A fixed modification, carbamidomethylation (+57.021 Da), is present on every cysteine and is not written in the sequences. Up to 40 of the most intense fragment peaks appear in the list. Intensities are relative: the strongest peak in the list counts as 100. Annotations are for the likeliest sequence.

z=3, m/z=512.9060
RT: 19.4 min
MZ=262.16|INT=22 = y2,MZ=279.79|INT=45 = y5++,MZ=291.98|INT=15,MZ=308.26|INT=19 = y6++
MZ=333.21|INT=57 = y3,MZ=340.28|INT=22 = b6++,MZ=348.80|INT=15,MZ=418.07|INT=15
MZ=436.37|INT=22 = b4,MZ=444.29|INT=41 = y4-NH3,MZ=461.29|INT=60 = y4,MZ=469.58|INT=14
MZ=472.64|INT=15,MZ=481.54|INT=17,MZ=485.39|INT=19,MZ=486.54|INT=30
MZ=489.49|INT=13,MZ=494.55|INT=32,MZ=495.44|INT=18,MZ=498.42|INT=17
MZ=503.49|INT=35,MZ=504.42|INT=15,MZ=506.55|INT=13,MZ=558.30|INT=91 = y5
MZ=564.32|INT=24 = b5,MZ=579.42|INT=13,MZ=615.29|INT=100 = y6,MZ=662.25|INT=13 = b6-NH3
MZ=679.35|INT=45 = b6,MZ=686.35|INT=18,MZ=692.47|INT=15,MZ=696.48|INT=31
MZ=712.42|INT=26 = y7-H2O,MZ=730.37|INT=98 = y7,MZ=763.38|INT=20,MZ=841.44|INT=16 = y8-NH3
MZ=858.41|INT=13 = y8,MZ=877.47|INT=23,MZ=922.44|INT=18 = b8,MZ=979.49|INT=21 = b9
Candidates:
1. GSKYQDQDGPQASR (confidence 0.99)
Calculated monoisotopic mass: 1535.6964 Da
Mass error: -0.2 ppm
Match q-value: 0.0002
Neutral mass: 1535.696 Da

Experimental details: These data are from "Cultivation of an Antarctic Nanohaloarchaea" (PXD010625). The study cultivates the Antarctic nanohaloarchaeon Candidatus Nanohaloarchaeum antarcticus and shows it depends on the haloarchaeal host Halorubrum lacusprofundi. Proteomics of an enrichment co-culture rich in the nanohaloarchaeon assessed its metabolic pathways and the very large SPEARE protein. Protein from one culture was separated by gel electrophoresis into molecular-weight slices, and each slice was analysed. Sample conditions: run type: fraction series; organism: Candidatus Nanohaloarchaeum antarcticus with Halorubrum lacusprofundi (enrichment co-culture); material: cells (whole cell protein extract); extract: SDS-PAGE gel slice, in-gel trypsin digest; fraction: gel slice below 52 kDa. Cleavage enzyme: trypsin. The mass spectrometer used for acquisition was Orbitrap Fusion Lumos. Low-resolution MS/MS; allow 0.5 m/z on fragment masses.